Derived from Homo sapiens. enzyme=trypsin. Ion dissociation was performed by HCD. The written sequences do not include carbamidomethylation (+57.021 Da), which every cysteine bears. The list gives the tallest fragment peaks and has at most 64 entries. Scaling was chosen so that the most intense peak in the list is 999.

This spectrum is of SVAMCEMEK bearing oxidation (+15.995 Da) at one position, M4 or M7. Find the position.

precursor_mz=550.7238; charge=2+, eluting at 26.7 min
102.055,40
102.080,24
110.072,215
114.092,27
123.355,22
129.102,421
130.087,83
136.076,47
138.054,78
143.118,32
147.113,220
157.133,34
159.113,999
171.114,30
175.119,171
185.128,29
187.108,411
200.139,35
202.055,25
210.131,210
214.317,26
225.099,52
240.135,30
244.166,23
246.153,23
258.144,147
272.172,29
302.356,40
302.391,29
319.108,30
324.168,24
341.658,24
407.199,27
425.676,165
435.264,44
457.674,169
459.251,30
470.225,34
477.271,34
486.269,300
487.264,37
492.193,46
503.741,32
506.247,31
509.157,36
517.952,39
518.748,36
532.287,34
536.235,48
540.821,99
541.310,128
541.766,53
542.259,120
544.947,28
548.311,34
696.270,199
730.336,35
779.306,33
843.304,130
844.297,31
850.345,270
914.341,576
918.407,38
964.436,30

Putting the modification on M4 matches y3 at 407.199, y4 at 536.235 and y5 at 696.270; putting it on M7 does not. M4 is the modified position, so the peptide reads SVAM[+15.9949]CEMEK.

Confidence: 0.99
Fragment assignments: [(147.113, "y1"), (407.199, "y3"), (536.235, "y4"), (696.270, "y5"), (843.304, "y6"), (914.341, "y7"), (457.674, "y7^2+"), (187.108, "b2"), (258.144, "b3"), (129.102, "y1-H2O"), (130.087, "y1-NH3"), (779.306, "y6-CH4SO"), (850.345, "y7-CH4SO"), (425.676, "y7-CH4SO^2+"), (240.135, "b3-H2O"), (159.113, "a2"), (143.118, "VA-CO internal"), (171.114, "VA internal"), (102.055, "E immonium")]